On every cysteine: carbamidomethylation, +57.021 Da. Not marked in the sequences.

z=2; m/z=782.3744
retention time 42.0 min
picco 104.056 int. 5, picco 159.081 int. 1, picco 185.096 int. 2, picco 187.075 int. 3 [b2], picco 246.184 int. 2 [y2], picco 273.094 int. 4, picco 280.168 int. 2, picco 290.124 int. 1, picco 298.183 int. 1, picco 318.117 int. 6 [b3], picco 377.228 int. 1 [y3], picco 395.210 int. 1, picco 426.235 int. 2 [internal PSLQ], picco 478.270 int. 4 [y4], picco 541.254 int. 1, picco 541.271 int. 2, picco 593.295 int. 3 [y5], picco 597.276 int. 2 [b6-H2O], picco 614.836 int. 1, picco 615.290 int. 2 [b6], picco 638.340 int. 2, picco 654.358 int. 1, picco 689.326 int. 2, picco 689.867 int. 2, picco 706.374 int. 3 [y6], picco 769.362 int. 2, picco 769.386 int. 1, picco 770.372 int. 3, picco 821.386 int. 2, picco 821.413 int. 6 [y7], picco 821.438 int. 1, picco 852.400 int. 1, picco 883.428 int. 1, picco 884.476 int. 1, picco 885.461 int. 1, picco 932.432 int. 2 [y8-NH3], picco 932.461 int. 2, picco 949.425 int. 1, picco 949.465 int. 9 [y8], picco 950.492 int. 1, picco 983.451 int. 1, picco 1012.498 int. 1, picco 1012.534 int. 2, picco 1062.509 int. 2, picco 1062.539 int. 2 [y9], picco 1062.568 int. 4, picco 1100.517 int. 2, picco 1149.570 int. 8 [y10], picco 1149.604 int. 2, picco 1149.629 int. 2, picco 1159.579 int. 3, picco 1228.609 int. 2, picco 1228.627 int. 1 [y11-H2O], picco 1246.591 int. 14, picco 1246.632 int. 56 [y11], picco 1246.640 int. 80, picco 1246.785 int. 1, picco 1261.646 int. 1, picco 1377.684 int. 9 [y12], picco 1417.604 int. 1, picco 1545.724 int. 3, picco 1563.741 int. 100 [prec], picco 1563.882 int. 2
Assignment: DAMPSLQDLDTMVK, 0.99
PTMs: none
Matched intensity: 57%
Backbone bonds with an ion: 11 of 13
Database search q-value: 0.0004

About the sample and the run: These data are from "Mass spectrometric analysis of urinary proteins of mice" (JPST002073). Species sampled: Mus musculus. The sample: material: urine. Proteins were proteolysed with trypsin. The instrument in this experiment was TripleTOF 5600.